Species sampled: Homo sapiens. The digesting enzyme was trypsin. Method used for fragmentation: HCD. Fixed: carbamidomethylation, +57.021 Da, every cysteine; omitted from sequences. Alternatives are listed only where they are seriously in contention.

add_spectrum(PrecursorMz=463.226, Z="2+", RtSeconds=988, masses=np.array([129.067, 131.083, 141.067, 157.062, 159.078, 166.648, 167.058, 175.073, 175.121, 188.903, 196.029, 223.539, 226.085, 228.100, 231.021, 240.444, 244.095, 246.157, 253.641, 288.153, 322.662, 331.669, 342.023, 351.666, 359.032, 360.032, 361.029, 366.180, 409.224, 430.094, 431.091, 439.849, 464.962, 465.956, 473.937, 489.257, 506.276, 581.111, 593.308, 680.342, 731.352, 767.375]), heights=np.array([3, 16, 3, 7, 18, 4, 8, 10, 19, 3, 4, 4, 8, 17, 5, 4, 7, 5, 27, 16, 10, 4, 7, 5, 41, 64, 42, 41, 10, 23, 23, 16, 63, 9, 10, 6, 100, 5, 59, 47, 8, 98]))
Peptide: ASSSSPYAR [0.99]
Elemental formula: C38H60N12O15 | Matched intensity: 52% | Cleavages seen: 7 of 8 | Species: Homo sapiens | Neutral mass: 924.437 Da | Order taken from the database: A1-S2
Matched peaks:
a2	131.083
b2-H2O	141.067
internal-SS-H2O	157.062
b2	159.078
internal-SS	175.073
y1	175.121
b3-H2O	228.100
y2	246.157
y4++	253.641
y5-H2O++	288.153
y6-H2O++	331.669
y3	409.224
y4	506.276
y5	593.308
y6	680.342
y7	767.375